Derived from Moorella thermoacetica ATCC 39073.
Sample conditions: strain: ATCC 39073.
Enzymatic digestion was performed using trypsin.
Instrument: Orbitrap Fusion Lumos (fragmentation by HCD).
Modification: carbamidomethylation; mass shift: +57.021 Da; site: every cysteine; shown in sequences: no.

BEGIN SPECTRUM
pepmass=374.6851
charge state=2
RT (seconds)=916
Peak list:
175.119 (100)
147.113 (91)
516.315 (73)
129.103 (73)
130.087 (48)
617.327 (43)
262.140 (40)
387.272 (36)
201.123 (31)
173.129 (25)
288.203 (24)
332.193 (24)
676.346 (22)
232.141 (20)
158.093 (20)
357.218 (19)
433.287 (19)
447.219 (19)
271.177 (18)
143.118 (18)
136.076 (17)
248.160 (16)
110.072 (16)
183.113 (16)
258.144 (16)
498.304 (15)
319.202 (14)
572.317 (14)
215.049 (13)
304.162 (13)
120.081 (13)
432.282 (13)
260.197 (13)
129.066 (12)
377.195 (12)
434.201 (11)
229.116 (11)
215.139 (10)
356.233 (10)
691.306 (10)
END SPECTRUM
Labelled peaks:
147.113: y1+ +K
332.193: y3+ +GQ
447.219: y4+ +D
617.327: y6+ +GL
129.103: y1-H2O+
130.087: y1-NH3+
258.144: y2-NH3+
Top candidate: MGLDGQK - highly likely
PTMs: none; Formula: C30H53N9O11S; Precursor error: -3.8 ppm; Backbone bonds with an ion: 4 of 6; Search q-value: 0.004; Measured neutral mass: 747.356 Da